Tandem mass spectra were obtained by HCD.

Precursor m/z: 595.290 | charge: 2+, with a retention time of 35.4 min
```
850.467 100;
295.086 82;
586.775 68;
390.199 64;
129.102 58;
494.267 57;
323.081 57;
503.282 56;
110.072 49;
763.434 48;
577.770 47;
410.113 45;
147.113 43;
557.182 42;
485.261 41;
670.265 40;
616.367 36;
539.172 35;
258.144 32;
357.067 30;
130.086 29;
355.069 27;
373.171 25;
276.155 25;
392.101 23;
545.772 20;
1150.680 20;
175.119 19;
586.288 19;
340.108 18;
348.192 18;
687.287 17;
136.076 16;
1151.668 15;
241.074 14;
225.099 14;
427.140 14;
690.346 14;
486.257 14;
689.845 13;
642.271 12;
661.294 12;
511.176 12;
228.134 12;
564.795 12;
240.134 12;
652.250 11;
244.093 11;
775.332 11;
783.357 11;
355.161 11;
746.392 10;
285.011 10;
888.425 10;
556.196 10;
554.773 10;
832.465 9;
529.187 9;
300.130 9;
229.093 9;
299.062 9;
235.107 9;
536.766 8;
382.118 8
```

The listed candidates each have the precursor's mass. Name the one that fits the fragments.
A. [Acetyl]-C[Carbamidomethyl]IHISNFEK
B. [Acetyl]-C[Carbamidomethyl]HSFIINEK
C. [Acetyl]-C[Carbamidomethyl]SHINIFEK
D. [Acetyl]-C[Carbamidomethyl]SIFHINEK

Result: B, [Acetyl]-C[Carbamidomethyl]HSFIINEK. A count of matched b and y ions gives 3 for A, 11 for B, 5 for C and 6 for D.

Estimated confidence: very high
Fragment ions: 850.47 -> y7+, 586.78 -> prec-NH3++, 390.20 -> y3+, 129.10 -> y1-H2O+, 494.27 -> y8++, 503.28 -> y4+, 110.07 -> immonium H, 763.43 -> y6+, 147.11 -> y1+, 485.26 -> y8-H2O++, 616.37 -> y5+, 258.14 -> y2-H2O+, 130.09 -> y1-NH3+, 373.17 -> y3-NH3+, 276.16 -> y2+, 586.29 -> prec-H2O++, 340.11 -> b2+, 348.19 -> int. SFI, 687.29 -> b5+, 225.10 -> int. HS, 427.14 -> b3+, 486.26 -> y4-NH3+, 228.13 -> int. IN, 244.09 -> int. NE, 556.20 -> b4-H2O+, 235.11 -> int. SF